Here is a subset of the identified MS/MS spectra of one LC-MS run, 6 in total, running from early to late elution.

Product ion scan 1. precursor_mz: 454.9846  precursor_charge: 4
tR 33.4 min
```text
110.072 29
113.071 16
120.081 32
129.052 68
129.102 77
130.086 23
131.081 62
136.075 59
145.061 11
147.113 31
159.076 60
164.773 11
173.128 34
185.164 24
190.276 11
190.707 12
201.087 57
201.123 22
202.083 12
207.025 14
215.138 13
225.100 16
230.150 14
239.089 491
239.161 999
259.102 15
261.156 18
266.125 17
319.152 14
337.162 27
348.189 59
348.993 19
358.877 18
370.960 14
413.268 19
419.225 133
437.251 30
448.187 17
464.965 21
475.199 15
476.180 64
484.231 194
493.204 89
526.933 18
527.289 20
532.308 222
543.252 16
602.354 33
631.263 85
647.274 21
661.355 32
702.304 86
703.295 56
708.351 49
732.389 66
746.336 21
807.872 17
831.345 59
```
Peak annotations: 110.072 (Imm-H), 120.081 (Imm-F), 129.102 (y1-H2O), 130.086 (y1-NH3), 131.081 (y2++), 147.113 (y1), 261.156 (y2), 348.189 (y3), 419.225 (y4), 532.308 (y5), 661.355 (y6), 732.389 (y7)
Likeliest peptide: [Carbamyl]-WLKHQAFMAELASNK
Confidence: 0.99
PTMs: carbamylation on the N-terminus
Calculated mass: 1815.9090 Da
Taxon: Homo sapiens

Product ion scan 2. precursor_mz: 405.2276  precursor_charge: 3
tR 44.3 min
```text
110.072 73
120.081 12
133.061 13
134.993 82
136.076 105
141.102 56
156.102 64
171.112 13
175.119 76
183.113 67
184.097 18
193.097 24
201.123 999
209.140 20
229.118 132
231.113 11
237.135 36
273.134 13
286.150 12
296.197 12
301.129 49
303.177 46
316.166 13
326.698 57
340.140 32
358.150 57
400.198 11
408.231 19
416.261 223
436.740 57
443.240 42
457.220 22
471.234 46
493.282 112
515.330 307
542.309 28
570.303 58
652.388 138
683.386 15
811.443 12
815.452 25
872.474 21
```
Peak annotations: 110.072 (Imm-H), 136.076 (Imm-Y), 171.112 (LG internal), 175.119 (y1), 201.123 (a2), 209.140 (HV-CO internal), 229.118 (b2), 237.135 (HV internal), 273.134 (YH-CO internal), 286.150 (y2-NH3), 301.129 (YH internal), 303.177 (y2), 326.698 (y5++), 358.150 (GYH internal), 400.198 (YHV internal), 408.231 (y6++), 416.261 (y3), 436.740 (y7++), 457.220 (GYHV internal), 471.234 (LGYH internal), 493.282 (y8++), 515.330 (y4), 652.388 (y5), 815.452 (y6), 872.474 (y7)
Likeliest peptide: DILGYHVIQR
Confidence: 0.99
PTMs: none
Calculated mass: 1212.6615 Da
Taxon: Homo sapiens

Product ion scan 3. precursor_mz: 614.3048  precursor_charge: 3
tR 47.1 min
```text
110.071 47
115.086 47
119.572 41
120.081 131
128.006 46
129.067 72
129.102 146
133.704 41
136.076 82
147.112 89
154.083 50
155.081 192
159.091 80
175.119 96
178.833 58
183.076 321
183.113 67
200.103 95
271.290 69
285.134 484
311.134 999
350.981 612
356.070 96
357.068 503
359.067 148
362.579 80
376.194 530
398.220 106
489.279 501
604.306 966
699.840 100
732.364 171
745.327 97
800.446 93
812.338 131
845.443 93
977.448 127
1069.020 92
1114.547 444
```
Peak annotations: 110.071 (Imm-H), 120.081 (Imm-F), 155.081 (PG internal), 175.119 (y1), 183.076 (b2-H2O), 200.103 (AQ internal), 285.134 (FH internal), 311.134 (b3-H2O), 376.194 (y3), 398.220 (LFH internal), 489.279 (y4), 604.306 (y5), 699.840 (y12++), 732.364 (y6), 845.443 (y7), 977.448 (b9-H2O), 1114.547 (y10)
Likeliest peptide: EAQLFHPGDLQDLSNR selected as M+1
Confidence: 0.90
PTMs: none
Calculated mass: 1838.8911 Da
Taxon: Homo sapiens

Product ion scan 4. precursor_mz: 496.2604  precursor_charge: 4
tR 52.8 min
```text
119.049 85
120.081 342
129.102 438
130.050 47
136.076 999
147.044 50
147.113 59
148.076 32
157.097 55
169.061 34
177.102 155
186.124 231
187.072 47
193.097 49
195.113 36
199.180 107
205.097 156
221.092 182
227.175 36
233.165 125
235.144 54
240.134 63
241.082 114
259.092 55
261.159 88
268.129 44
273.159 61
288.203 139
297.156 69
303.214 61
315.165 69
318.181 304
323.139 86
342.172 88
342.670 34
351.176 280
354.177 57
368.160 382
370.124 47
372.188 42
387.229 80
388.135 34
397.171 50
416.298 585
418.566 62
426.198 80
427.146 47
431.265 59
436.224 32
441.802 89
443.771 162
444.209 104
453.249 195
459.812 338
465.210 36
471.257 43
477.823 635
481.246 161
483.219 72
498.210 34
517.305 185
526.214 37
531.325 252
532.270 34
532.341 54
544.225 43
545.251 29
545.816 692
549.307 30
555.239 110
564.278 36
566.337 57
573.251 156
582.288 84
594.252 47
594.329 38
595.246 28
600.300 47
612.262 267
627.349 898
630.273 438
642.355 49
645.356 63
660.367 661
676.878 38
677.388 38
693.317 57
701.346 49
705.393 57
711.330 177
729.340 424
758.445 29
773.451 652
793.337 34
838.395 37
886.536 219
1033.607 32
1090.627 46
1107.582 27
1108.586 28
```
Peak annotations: 120.081 (Imm-F), 129.102 (y1-H2O), 136.076 (Imm-Y), 147.113 (y1), 157.097 (GV internal), 169.061 (EG-H2O internal), 177.102 (GF-CO internal), 186.124 (b2), 187.072 (EG internal), 193.097 (YG-CO internal), 199.180 (LI-CO internal), 205.097 (GF internal), 221.092 (YG internal), 227.175 (LI internal), 233.165 (FL-CO internal), 241.082 (EE-H2O internal), 259.092 (EE internal), 261.159 (FL internal), 297.156 (b3-H2O), 303.214 (y2), 315.165 (b3), 318.181 (GFL internal), 368.160 (YGF internal), 370.124 (EEE-H2O internal), 387.229 (y6++), 388.135 (EEE internal), 416.298 (y3), 418.566 (y10+++), 426.198 (b4-H2O), 431.265 (GFLI internal), 443.771 (y7++), 444.209 (b4), 481.246 (YGFL internal), 517.305 (y8++), 531.325 (y4), 545.816 (y9++), 555.239 (b5-H2O), 573.251 (b5), 612.262 (b6-H2O), 627.349 (y10++), 630.273 (b6), 642.355 (y5-H2O), 660.367 (y5), 676.878 (y11++), 701.346 (a7), 705.393 (y12++), 711.330 (b7-H2O), 729.340 (b7), 773.451 (y6), 886.536 (y7), 1033.607 (y8), 1090.627 (y9)
Likeliest peptide: GKEEEGVYGFLIEDIRK
Confidence: 0.99
PTMs: none
Calculated mass: 1981.0157 Da
Taxon: Homo sapiens

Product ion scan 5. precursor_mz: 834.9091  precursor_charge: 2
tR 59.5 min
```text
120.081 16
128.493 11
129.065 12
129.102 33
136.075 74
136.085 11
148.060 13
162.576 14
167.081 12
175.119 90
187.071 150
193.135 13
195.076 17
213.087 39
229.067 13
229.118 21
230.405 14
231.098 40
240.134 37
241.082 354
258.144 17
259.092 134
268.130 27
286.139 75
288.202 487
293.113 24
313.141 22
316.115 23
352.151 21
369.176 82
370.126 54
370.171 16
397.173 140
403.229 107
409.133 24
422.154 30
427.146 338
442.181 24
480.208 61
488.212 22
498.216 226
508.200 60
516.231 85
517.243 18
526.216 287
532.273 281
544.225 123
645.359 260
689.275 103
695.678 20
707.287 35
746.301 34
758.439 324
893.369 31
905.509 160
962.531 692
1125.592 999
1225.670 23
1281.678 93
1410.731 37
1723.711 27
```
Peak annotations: 120.081 (Imm-F), 136.075 (Imm-Y), 175.119 (y1), 187.071 (EG internal), 229.118 (DI internal), 231.098 (a2), 241.082 (b2-H2O), 259.092 (b2), 268.130 (EGV-H2O internal), 286.139 (EGV internal), 288.202 (y2), 316.115 (EEG internal), 370.126 (b3-H2O), 403.229 (y3), 427.146 (b4-H2O), 516.231 (a5), 526.216 (b5-H2O), 532.273 (y4), 544.225 (b5), 645.359 (y5), 689.275 (b6-H2O), 707.287 (b6), 746.301 (b7-H2O), 758.439 (y6), 893.369 (b8-H2O), 905.509 (y7), 962.531 (y8), 1125.592 (y9), 1281.678 (y11), 1410.731 (y12)
Likeliest peptide: EEEGVYGFLIEDIR
Confidence: 0.99
PTMs: none
Calculated mass: 1667.8043 Da
Taxon: Homo sapiens

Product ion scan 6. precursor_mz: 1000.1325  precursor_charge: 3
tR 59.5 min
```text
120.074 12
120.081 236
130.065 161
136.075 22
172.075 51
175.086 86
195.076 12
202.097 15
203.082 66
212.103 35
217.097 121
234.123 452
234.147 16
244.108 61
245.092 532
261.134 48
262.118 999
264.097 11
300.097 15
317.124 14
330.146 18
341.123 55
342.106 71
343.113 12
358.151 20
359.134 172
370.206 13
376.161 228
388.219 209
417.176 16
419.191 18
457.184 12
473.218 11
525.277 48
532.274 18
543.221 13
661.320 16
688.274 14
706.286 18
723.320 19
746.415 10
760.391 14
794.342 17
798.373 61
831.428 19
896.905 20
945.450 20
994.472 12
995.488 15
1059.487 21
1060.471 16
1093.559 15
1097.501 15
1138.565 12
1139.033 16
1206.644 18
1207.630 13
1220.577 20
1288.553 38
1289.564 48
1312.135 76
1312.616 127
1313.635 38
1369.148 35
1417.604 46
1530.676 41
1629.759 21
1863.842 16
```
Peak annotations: 120.081 (Imm-F), 136.075 (Imm-Y), 212.103 (NP internal), 234.123 (a2), 234.147 (y2), 244.108 (b2-H2O), 245.092 (b2-NH3), 262.118 (b2), 358.151 (b3-H2O), 359.134 (b3-NH3), 370.206 (y4-H2O), 376.161 (b3), 388.219 (y4), 419.191 (PSYA internal), 473.218 (b4), 525.277 (y5), 532.274 (PSYAI internal), 543.221 (b5-NH3), 661.320 (PSYAIE internal), 706.286 (b6-NH3), 723.320 (b6), 794.342 (b7), 798.373 (y8), 896.905 (y16++), 945.450 (y9), 994.472 (p-NH3+++), 1059.487 (y10), 1138.565 (y21++), 1288.553 (y12), 1289.564 (y12 isotope), 1312.135 (y24++), 1369.148 (y25++), 1417.604 (y13), 1530.676 (y14), 1629.759 (y15), 1863.842 (y17)
Likeliest peptide: NFNPSYAIEVAYVIENDNFGSEHPGSK
Confidence: 0.99
PTMs: none
Calculated mass: 2997.3781 Da
Taxon: Homo sapiens

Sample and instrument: The sample was sourced from Homo sapiens. Digested with trypsin. Tandem mass spectra were obtained by HCD.